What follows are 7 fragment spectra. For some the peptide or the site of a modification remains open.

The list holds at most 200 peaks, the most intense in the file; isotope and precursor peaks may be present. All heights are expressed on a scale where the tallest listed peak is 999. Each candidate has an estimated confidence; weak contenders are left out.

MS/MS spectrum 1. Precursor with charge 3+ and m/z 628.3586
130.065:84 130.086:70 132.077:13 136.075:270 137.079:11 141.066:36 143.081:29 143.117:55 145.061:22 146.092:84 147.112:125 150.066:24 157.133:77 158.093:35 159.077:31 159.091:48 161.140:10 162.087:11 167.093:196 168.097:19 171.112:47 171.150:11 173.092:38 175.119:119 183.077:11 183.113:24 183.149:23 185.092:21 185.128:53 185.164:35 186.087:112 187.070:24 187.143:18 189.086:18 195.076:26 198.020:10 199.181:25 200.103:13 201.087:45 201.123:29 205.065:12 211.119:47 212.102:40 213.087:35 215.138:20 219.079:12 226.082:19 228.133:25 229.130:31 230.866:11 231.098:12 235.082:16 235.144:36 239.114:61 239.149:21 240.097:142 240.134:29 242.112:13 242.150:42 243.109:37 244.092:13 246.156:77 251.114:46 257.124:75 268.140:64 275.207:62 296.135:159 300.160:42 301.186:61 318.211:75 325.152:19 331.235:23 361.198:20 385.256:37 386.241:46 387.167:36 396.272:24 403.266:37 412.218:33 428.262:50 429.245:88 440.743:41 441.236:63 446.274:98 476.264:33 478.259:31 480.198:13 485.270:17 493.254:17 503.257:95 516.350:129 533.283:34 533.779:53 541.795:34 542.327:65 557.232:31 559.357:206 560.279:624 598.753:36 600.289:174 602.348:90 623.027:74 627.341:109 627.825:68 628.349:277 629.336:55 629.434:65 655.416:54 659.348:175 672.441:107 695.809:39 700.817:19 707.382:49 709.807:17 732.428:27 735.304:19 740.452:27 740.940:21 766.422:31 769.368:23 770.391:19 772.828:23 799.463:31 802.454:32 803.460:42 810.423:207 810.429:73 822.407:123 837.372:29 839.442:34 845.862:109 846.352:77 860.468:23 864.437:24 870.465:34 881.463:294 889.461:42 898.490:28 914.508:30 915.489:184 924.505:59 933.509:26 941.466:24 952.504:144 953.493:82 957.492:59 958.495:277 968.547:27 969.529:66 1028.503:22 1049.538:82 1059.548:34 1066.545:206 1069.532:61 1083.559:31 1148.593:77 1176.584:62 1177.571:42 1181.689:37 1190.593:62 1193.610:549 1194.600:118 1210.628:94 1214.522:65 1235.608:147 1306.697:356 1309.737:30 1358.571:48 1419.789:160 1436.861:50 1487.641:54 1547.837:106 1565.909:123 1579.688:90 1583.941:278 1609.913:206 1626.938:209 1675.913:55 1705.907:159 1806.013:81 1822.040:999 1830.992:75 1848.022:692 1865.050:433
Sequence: QQFGRPLAANQLIQK(+43.01)K, low
Observed mass: 1882.054 Da
Annotation:
147.112	y(1)
318.211	y(2)
446.274	y(3)
559.357	y(4)
672.441	y(5)
740.452	y(13)²⁺
1626.938	y(14)
257.124	b(2)
898.490	b(8)
969.529	b(9)
485.270	b(9)²⁺
1083.559	b(10)
130.086	y(1)-NH3
301.186	y(2)-NH3
428.262	y(3)-H2O
429.245	y(3)-NH3
542.327	y(4)-NH3
655.416	y(5)-NH3
968.547	y(8)-NH3
1609.913	y(14)-NH3
239.114	b(2)-H2O
240.097	b(2)-NH3
387.167	b(3)-NH3
600.289	b(5)-NH3
300.160	b(5)-H2O²⁺
810.423	b(7)-NH3
881.463	b(8)-NH3
440.743	b(8)-H2O²⁺
441.236	b(8)-NH3²⁺
952.504	b(9)-NH3
476.264	b(9)-H2O²⁺
1066.545	b(10)-NH3
533.283	b(10)-H2O²⁺
533.779	b(10)-NH3²⁺
1193.610	b(11)-H2O
1306.697	b(12)-H2O
1419.789	b(13)-H2O
1547.837	b(14)-H2O
860.468	b(15)-NH3²⁺
229.130	a(2)
361.198	int(FGR)

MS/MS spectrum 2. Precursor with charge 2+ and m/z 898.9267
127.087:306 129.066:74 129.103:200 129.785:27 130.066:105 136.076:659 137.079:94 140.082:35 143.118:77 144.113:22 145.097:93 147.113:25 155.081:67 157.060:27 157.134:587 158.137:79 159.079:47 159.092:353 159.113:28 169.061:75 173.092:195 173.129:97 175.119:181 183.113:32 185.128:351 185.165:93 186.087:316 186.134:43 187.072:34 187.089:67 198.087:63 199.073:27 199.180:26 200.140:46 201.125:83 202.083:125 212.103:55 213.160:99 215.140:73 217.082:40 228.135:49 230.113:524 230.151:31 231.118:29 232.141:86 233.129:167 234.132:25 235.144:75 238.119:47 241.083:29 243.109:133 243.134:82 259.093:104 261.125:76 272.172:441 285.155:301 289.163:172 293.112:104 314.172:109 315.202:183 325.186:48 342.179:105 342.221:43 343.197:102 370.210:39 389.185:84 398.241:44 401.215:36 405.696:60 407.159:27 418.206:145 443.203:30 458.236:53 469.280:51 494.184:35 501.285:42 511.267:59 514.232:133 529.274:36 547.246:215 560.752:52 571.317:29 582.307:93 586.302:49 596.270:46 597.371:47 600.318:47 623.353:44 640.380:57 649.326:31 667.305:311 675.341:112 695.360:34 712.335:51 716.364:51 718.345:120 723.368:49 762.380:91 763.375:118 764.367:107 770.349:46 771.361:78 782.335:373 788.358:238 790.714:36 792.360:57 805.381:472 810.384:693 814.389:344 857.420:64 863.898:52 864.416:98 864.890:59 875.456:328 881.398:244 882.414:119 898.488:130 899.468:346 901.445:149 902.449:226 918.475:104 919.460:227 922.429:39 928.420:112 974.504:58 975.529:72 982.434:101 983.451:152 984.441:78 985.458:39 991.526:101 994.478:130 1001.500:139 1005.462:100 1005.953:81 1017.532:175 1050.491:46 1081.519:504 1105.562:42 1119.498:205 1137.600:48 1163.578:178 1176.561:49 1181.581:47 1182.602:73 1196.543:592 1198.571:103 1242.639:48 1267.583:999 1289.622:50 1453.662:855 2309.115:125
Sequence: TAGLWADSLVDAEYER as its M+1 isotope, very high
Bond coverage: 12 of 15
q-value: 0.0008
Observed mass: 1795.839 Da (M+1 peak)
Annotation:
175.119	y(1)
596.270	y(4)
667.305	y(5)
782.335	y(6)
881.398	y(7)
994.478	y(8)
1081.519	y(9)
1196.543	y(10)
1267.583	y(11)
1453.662	y(12)
173.092	b(2)
230.113	b(3)
343.197	b(4)
529.274	b(5)
600.318	b(6)
155.081	b(2)-H2O
212.103	b(3)-H2O
325.186	b(4)-H2O
511.267	b(5)-H2O
582.307	b(6)-H2O
145.097	a(2)
315.202	a(4)
501.285	a(5)
136.076	Y immonium
159.092	W immonium
137.079	Y immonium 13C
231.118	b(3) 13C

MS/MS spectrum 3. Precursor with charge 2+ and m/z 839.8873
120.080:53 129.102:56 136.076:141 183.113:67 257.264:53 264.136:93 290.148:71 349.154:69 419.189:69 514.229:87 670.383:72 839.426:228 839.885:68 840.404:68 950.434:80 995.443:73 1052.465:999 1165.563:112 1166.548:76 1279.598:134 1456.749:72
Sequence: VGDQNLGS(+27.99)SLNFEDR, very low; else VGDQNLGSS(+27.99)LNFEDR, very low
Observed mass: 1677.760 Da
Annotation for the first candidate:
290.148	y(2)
419.189	y(3)
995.443	y(8)
1052.465	y(9)
1165.563	y(10)
1279.598	y(11)
514.229	b(5)
129.102	a(2)
120.080	F immonium

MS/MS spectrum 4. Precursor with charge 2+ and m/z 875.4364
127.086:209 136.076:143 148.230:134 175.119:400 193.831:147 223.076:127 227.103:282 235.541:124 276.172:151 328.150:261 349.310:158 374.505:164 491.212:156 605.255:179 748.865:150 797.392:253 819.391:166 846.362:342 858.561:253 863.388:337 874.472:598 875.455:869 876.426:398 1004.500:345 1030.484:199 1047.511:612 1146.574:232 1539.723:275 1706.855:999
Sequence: IPETYVALSK(+43.01)EDADR, low
Observed mass: 1748.858 Da
Annotation:
175.119	y(1)
605.255	y(5)
863.388	y(7)
1047.511	y(9)
1146.574	y(10)
1539.723	y(13)
846.362	y(7)-NH3
1030.484	y(9)-NH3
227.103	int(PE)
328.150	int(PET)
491.212	int(PETY)
136.076	Y immonium

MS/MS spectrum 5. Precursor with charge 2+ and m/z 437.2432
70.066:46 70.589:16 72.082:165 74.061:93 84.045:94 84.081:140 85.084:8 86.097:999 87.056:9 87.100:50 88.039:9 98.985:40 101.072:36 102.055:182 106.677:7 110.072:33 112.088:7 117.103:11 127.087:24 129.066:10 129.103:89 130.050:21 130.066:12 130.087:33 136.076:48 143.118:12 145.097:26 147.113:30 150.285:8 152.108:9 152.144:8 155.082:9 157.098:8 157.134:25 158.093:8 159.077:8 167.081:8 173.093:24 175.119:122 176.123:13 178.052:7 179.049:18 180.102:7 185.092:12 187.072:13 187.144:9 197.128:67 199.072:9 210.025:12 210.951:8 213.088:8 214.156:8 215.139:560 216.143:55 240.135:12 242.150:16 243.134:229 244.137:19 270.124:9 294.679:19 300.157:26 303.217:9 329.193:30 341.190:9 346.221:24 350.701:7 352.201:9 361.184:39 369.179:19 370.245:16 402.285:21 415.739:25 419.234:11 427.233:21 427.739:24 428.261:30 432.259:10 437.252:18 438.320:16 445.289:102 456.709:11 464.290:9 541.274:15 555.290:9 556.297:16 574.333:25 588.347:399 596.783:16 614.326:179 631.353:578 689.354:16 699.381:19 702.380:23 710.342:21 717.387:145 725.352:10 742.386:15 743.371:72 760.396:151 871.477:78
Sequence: LEGEVK(+43.01)R, high
Bond coverage: 6 of 6
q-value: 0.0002
Observed mass: 872.472 Da
Annotation:
175.119	y(1)
346.221	y(2)
445.289	y(3)
574.333	y(4)
631.353	y(5)
760.396	y(6)
243.134	b(2)
300.157	b(3)
158.093	y(1)-NH3
329.193	y(2)-NH3
428.261	y(3)-NH3
614.326	y(5)-NH3
742.386	y(6)-H2O
743.371	y(6)-NH3
215.139	a(2)
159.077	int(EG-CO)
187.072	int(EG)
72.082	V immonium
84.045	E-H2O immonium
86.097	L/I immonium
102.055	E immonium
112.088	R-NH3 immonium
87.100	L/I immonium 13C
176.123	y(1) 13C
216.143	a(2) 13C
244.137	b(2) 13C

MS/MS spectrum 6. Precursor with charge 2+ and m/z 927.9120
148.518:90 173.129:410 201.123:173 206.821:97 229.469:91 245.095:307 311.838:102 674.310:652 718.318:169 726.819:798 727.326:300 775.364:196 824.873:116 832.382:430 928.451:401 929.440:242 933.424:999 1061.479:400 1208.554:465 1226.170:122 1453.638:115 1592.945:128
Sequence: SISDPM(+15.99)FQTGTPETD(+57.02)R, low; else SISDPM(+15.99)FQTGTPE(+57.02)TDR, very low
Observed mass: 1853.809 Da
Annotation for the first candidate:
674.310	y(5)
775.364	y(6)
832.382	y(7)
933.424	y(8)
1061.479	y(9)
1208.554	y(10)
726.819	y(12)²⁺
201.123	b(2)
718.318	y(12)-NH3²⁺
173.129	a(2)
245.095	int(PM(+15.99))
727.326	y(12)²⁺ 13C

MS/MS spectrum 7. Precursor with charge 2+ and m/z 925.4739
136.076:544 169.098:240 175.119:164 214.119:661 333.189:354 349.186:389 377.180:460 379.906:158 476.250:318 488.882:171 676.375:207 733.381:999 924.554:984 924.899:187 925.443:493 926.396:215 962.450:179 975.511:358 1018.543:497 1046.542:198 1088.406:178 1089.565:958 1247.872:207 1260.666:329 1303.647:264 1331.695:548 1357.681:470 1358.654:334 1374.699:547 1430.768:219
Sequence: AAAYVADVANK(+43.01)GETIASR, high
Bond coverage: 10 of 17
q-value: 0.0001
Observed mass: 1848.933 Da
Annotation:
175.119	y(1)
333.189	y(3)
676.375	y(6)
733.381	y(7)
1018.543	y(9)
1089.565	y(10)
1374.699	y(13)
214.119	b(3)
377.180	b(4)
476.250	b(5)
1303.647	b(13)
1357.681	y(13)-NH3
349.186	a(4)
136.076	Y immonium

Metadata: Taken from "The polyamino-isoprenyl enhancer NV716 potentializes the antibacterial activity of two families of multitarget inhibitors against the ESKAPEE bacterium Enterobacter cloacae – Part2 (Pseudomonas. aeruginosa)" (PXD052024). Material from Pseudomonas aeruginosa BWHPSA046 was analysed. The proteins underwent trypsin digestion. Which instrument? Q Exactive Plus. Fragments with a clear isotope pattern were recalculated as singly charged ions.